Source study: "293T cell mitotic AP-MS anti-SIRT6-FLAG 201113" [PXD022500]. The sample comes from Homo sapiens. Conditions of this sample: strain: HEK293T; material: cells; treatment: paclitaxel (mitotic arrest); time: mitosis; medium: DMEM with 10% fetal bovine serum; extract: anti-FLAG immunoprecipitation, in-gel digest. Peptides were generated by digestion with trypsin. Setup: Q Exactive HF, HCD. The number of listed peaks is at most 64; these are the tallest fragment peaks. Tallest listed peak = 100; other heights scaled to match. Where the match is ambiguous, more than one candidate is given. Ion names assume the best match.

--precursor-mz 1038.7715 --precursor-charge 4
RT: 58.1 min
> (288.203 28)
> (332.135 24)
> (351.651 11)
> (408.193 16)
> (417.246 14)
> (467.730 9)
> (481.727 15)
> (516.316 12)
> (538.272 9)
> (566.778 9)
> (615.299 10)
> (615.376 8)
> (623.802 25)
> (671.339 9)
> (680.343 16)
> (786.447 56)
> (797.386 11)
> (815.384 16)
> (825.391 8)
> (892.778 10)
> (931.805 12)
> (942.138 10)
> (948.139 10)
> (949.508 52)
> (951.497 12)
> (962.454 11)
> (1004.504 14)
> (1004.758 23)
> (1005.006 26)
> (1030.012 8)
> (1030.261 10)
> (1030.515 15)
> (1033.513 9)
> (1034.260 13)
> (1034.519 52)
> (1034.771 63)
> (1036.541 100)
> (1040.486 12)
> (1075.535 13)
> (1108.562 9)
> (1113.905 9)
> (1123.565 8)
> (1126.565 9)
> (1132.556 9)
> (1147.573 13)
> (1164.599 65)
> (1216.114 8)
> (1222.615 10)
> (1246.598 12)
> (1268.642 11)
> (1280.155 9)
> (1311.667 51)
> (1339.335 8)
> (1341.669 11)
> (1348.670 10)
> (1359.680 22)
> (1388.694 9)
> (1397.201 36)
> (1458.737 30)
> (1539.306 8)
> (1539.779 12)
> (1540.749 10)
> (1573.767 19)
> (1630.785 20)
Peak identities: 288.203 = y2 | 332.135 = b3-H2O | 351.651 = b6²⁺ | 408.193 = b7²⁺ | 417.246 = y3 | 481.727 = b8²⁺ | 516.316 = y4 | 538.272 = b9²⁺ | 566.778 = b10²⁺ | 615.376 = y5 | 623.802 = b11²⁺ | 671.339 = b12-H2O²⁺ | 680.343 = b12²⁺ | 786.447 = y7 | 815.384 = b7 | 931.805 = y23³⁺ | 949.508 = y8 | 962.454 = b8 | 1004.504 = y34⁴⁺ | 1004.758 = y34⁴⁺ M+1 | 1005.006 = y34⁴⁺ M+2 | 1034.260 = p-H2O⁴⁺ | 1034.519 = p-NH3⁴⁺ | 1034.771 = p-NH3⁴⁺ M+1 | 1036.541 = y9 | 1075.535 = b9 | 1108.562 = y18²⁺ | 1132.556 = b10 | 1147.573 = y10-NH3 | 1164.599 = y10 | 1246.598 = b11 | 1311.667 = y11 | 1341.669 = b12-H2O | 1348.670 = y22²⁺ | 1359.680 = b12 | 1388.694 = y23-NH3²⁺ | 1397.201 = y23²⁺ | 1458.737 = y12 | 1573.767 = y13
Top hit: HPDSHQLFIGNLPHEVDKSELK[Carbamidomethyl]DFFQSYGNVVELR (0.20); HPDSHQLFIGNLPHEVDK[Carbamidomethyl]SELKDFFQSYGNVVELR (0.20); HPDSHQLFIGNLPHEVDKSELKD[Carbamidomethyl]FFQSYGNVVELR (0.10); HPDSHQLFIGNLPHEVDKSE[Carbamidomethyl]LKDFFQSYGNVVELR (0.10)
Localization is not certain.